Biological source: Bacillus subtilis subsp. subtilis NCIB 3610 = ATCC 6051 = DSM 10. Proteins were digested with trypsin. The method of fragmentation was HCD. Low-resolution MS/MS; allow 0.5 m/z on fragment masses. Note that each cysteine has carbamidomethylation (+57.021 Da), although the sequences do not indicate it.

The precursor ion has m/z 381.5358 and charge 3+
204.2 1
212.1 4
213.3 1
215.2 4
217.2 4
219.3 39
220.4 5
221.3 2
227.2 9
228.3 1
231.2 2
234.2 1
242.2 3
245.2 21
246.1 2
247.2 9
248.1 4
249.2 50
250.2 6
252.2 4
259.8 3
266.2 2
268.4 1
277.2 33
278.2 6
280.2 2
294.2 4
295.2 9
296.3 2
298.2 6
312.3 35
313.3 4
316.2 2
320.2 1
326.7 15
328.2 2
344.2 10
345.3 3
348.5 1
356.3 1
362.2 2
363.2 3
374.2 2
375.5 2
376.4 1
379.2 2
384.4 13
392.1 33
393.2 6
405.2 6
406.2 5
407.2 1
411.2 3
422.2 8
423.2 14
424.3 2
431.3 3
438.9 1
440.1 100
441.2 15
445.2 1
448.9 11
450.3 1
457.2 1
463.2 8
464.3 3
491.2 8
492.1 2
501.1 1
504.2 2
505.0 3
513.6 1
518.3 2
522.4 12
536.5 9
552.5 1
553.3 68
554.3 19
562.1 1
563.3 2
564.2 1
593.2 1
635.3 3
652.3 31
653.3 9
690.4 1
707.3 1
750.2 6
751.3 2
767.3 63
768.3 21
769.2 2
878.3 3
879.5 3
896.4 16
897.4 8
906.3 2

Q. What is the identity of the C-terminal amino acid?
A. R, that is, arginine.

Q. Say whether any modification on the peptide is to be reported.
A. None.

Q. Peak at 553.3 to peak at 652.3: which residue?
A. A residue mass of 99.1, that of valine (V), matches the observed gap of 99.0.

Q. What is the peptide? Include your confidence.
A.
* VFEDVIQHR (firm)

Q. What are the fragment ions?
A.
247.2 → b2
277.2 → y4++
312.3 → y2
326.7 → y5++
384.4 → y6++
422.2 → y3-H2O
423.2 → y3-NH3
424.3 → y3-NH3 isotope
440.1 → y3
441.2 → y3 isotope
448.9 → y7++
491.2 → b4
492.1 → b4 isotope
522.4 → y8++
553.3 → y4
554.3 → y4 isotope
652.3 → y5
653.3 → y5 isotope
767.3 → y6
768.3 → y6 isotope
878.3 → y7-H2O
896.4 → y7
897.4 → y7 isotope

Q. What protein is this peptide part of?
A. Xylose isomerase (xylA, P0CI80), residues 384 to 392.

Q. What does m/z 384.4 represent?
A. That's y6++ at m/z 384.4, in other words the last 6 residues (DVIQHR), charge 2+.

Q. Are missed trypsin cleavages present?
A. None present.